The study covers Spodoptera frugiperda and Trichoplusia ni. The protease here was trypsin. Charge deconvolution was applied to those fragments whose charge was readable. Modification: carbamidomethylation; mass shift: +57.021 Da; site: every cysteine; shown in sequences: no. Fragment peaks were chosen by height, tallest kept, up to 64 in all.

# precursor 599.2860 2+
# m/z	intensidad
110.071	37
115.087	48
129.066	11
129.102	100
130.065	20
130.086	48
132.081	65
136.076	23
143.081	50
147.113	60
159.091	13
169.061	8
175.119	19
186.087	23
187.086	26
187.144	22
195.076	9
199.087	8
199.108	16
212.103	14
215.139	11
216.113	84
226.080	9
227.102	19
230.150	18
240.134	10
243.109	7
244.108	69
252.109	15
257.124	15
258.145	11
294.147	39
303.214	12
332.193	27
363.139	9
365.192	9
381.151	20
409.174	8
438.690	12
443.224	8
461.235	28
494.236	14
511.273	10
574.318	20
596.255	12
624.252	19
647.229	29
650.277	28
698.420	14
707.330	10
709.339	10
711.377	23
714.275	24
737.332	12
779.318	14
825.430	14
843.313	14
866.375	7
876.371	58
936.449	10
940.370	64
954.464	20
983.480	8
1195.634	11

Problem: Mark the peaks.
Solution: 110.071 = imm H, 129.102 = y1-18, 130.086 = y1-17, 147.113 = y1, 159.091 = imm W, 216.113 = a2, 244.108 = b2, 258.145 = y2-17, 332.193 = y3, 363.139 = internal ENH-18, 365.192 = internal NHI, 381.151 = internal ENH, 443.224 = y4-18, 461.235 = y4, 494.236 = internal ENHI, 574.318 = y5, 596.255 = a5, 624.252 = b5, 709.339 = a6, 711.377 = y6, 737.332 = b6, 866.375 = b7, 936.449 = y8-18, 954.464 = y8

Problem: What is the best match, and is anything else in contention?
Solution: GWENHIEGQK
Conf.: 0.99